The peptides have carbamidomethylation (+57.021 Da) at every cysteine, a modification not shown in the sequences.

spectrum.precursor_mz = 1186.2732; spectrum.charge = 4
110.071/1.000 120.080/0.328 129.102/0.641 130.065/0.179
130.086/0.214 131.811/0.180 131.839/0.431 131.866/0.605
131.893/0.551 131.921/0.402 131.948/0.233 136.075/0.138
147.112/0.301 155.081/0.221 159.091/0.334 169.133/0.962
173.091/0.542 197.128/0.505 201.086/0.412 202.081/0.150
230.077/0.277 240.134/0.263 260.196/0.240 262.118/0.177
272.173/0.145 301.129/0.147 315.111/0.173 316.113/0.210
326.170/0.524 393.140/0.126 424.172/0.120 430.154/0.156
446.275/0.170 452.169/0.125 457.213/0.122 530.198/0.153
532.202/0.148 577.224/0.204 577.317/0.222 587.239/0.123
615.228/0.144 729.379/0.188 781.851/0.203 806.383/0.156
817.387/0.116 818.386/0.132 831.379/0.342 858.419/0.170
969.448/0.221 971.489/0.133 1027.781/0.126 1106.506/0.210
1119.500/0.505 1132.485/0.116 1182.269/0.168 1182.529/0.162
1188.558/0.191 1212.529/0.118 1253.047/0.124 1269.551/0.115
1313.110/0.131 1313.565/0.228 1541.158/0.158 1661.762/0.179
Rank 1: AEDNFNLEKEKEDVPVEMSNGEPGCHYFEQLHYNDMWLK
P(correct): 0.99
Mods: only the fixed ones
Chemical formula: C208H301N53O69S3
Share of listed intensity explained: 69%
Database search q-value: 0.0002
Protein match: Protein polybromo-1 (PBRM1, Q86U86)
Residues: 1121-1159
Taxon: Homo sapiens
Neutral mass: 4741.064 Da
Peak assignments: imm H (110.071), imm F (120.080), y1-18 (129.102), y1-17 (130.086), imm Y (136.075), y1 (147.112), PG internal (155.081), imm W (159.091), VP-28 internal (169.133), a2 (173.091), VP internal (197.128), b2 (201.086), SN internal (202.081), DN internal (230.077), y2 (260.196), NF internal (262.118), HY internal (301.129), PGC internal (315.111), b3 (316.113), PVE internal (326.170), YND internal (393.140), b4 (430.154), y3 (446.275), PGCH internal (452.169), PVEM internal (457.213), HYND internal (530.198), b5 (577.224), y4 (577.317), b13^2 (781.851), y6 (806.383), b14^2 (831.379), y7 (969.448), y25^3 (1027.781), y8 (1106.506), y17^2 (1119.500), b29^3 (1132.485), y19^2 (1212.529), b22^2 (1253.047), y20^2 (1269.551), y25^2 (1541.158), b14 (1661.762)

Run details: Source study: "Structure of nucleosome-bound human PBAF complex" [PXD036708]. This one is from Homo sapiens. Sample conditions: strain: Expi293F; material: purified recombinant PBAF complex bound to acetylated nucleosome; treatment: DSS cross-linking with ADP-BeF3. Peptides were produced with trypsin as the protease. MS/MS on Q Exactive, fragmentation by HCD.